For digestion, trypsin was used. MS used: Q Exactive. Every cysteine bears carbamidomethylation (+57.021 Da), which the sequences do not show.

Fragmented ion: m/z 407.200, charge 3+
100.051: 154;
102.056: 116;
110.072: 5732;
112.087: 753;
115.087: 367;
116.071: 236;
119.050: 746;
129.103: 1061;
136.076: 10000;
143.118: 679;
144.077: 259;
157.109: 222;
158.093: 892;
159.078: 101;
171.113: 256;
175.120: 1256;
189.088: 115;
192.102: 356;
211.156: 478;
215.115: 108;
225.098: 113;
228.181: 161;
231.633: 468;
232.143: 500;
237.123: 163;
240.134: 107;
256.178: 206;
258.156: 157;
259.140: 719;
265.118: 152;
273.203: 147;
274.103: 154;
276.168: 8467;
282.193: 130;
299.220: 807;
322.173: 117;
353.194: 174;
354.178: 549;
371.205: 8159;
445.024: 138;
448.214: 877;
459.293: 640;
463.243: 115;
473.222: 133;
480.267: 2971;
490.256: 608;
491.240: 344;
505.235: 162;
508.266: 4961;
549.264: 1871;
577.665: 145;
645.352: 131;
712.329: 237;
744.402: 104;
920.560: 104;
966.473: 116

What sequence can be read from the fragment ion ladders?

Precursor record: m/z 407.200 | charge 3+ | neutral mass 1218.578 Da.

The y ions, taken from the C-terminus, build up from water plus a proton (19.018):
y1 175.120: +156.102 = R
y2 276.168: +101.048 = T
y4 448.214: +172.046 = maybe D + G; order not shown
y5 549.264: +101.050 = T
y6 712.329: +163.065 = Y
Last y ion to MH+: 507.26 = unidentified residues

Series: b; read from: N-terminus; start: a proton (1.007):
b2 256.178: +255.171 = maybe R + V; order not shown
b3 371.205: +115.027 = D
b4 508.266: +137.061 = H

So far the sequence reads <gap 255.171>DHYT<gap 172.046>TR, with masses in place of the unread parts.

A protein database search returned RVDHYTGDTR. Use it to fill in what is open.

- RV: calculated 255.170, observed 255.171
- GD: calculated 172.048, observed 172.046
Its calculated mass is 1218.574 Da, and the precursor gives 1218.578.

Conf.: near certain
Identified fragments: 175.120 is y1 +R; 276.168 is y2 +T; 448.214 is y4 +GD; 549.264 is y5 +T; 712.329 is y6 +Y; 256.178 is b2 +RV; 371.205 is b3 +D; 508.266 is b4 +H; 157.109 is y1-H2O; 158.093 is y1-NH3; 258.156 is y2-H2O; 259.140 is y2-NH3; 353.194 is b3-H2O; 354.178 is b3-NH3; 490.256 is b4-H2O; 491.240 is b4-NH3; 228.181 is a2; 480.267 is a4; 159.078 is internal TG; 237.123 is internal YT-CO; 265.118 is internal YT; 274.103 is internal TGD; 110.072 is imm. H; 112.087 is imm. R-NH3; 136.076 is imm. Y